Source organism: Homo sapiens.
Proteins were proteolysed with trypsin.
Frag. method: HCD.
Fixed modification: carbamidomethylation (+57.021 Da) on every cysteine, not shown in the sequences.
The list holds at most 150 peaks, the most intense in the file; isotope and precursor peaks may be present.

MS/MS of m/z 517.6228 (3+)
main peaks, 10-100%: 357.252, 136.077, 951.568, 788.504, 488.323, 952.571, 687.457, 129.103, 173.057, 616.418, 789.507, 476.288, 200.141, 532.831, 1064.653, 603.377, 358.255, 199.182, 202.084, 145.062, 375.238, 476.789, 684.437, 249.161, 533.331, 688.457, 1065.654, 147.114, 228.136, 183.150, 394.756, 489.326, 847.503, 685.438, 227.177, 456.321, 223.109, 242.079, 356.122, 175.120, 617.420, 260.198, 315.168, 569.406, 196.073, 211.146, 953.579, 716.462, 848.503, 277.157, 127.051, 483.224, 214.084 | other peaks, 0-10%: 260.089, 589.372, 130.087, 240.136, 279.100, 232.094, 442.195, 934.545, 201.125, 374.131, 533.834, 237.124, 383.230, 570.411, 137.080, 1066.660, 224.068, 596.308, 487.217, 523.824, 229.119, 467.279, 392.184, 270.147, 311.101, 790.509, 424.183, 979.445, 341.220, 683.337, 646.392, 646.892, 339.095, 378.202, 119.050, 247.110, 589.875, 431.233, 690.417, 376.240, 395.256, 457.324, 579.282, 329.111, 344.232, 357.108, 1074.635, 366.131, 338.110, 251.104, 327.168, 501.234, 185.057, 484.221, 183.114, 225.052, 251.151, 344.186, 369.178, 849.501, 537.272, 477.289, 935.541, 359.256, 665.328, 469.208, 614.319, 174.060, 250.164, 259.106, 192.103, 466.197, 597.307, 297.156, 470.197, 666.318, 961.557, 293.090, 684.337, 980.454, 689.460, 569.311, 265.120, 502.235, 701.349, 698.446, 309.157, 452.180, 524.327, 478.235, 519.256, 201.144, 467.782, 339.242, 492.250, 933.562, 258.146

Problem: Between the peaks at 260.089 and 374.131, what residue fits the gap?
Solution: That is a gap of 114.042, so it matches asparagine (N) (residue mass 114.043).

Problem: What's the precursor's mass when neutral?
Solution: The m/z less the proton mass (1.00728), all multiplied by 3, is 1549.847 Da.

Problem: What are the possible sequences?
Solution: DGSNIIYTAKISLR
Est. probability: 99%

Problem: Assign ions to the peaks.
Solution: Imm-Y = 136.077; y8 = 951.568; y7 = 788.504; y4 = 488.323; y8 isotope = 952.571; y6 = 687.457; b2 = 173.057; y5 = 616.418; y7 isotope = 789.507; y8++ = 476.288; int(AK) = 200.141; y9++ = 532.831; y9 = 1064.653; int(II-CO) = 199.182; int(SN) = 202.084; a2 = 145.062; y3 = 375.238; y8++ isotope = 476.789; int(IY-CO) = 249.161; y9++ isotope = 533.331; y6 isotope = 688.457; y9 isotope = 1065.654; int(NI) = 228.136; y7++ = 394.756; y4 isotope = 489.326; int(II) = 227.177; b3-H2O = 242.079; b4-H2O = 356.122; y1 = 175.120; y5 isotope = 617.420; int(SNI) = 315.168; y8 2nd isotope = 953.579; int(IY) = 277.157; b3 = 260.089; y10++ = 589.372; a3 = 232.094; y8-NH3 = 934.545; int(IS) = 201.125; b4 = 374.131; y9++ 2nd isotope = 533.834; int(YT-CO) = 237.124; Imm-Y isotope = 137.080; y9 2nd isotope = 1066.660; b5 = 487.217; y9-H2O++ = 523.824; y8-H2O++ = 467.279; y7 2nd isotope = 790.509; int(NII) = 341.220; y11++ = 646.392; y11++ isotope = 646.892; int(IYT) = 378.202; int(YT-H2O) = 247.110; y10++ isotope = 589.875; y3 isotope = 376.240; y7++ isotope = 395.256; y6++ = 344.232; b4-NH3 = 357.108; int(IS-H2O) = 183.114; y8++ 2nd isotope = 477.289; y8-NH3 isotope = 935.541; b5-H2O = 469.208; b2 isotope = 174.060; int(IY-CO) isotope = 250.164; int(GSN) = 259.106; int(SNI-H2O) = 297.156; y6 2nd isotope = 689.460; int(YT) = 265.120; y9-H2O++ isotope = 524.327; int(AK) isotope = 201.144; y8-H2O++ isotope = 467.782; y8-H2O = 933.562
Probable co-eluting peptide: EKENLSYDLVPLK [z=3] - y1 = 147.114; b2 = 258.146; y2 = 260.198; y3 = 357.252; y4 = 456.321; b4 = 501.234; y5 = 569.406; b5 = 614.319; y6 = 684.437; b6 = 701.349; y7 = 847.503; b8 = 979.445